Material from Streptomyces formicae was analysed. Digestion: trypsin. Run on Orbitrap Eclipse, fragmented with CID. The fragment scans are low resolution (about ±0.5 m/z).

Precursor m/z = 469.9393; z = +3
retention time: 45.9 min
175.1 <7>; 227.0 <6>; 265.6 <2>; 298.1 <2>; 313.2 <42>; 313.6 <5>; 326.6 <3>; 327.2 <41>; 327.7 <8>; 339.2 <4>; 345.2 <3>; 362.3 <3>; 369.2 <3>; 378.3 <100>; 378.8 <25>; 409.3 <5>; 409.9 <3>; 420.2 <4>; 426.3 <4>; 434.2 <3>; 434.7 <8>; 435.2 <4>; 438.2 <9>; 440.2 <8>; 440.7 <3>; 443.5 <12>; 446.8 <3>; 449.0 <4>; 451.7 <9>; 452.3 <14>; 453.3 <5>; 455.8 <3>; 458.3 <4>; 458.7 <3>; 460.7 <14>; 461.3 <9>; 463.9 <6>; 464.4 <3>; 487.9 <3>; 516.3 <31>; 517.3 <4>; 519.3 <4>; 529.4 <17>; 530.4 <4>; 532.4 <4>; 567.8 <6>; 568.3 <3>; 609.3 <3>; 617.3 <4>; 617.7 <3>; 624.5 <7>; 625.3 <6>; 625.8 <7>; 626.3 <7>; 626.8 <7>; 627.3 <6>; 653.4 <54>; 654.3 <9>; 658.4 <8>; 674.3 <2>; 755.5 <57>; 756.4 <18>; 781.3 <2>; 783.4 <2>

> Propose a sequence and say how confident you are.
[+304.2071]-GPGHPEALAVR 99%

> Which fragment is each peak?
175.1 (y1) | 327.2 (b4 2+ or y3-H2O) | 345.2 (y3) | 362.3 (b1) | 378.3 (y7 2+) | 440.2 (b6 2+) | 446.8 (y8 2+) | 458.3 (y4) | 516.3 (b3) | 517.3 (b3 isotope) | 529.4 (y5) | 530.4 (y5 isotope) | 567.8 (b9 2+) | 653.4 (b4) | 654.3 (b4 isotope) | 658.4 (y6) | 755.5 (y7) | 756.4 (y7 isotope)

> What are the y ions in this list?
y1, y3, y4, y5, y6, y7 and y8.

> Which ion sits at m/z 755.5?
The annotation at m/z 755.5 is y7, which stands for the last 7 residues (PEALAVR), charge 1+.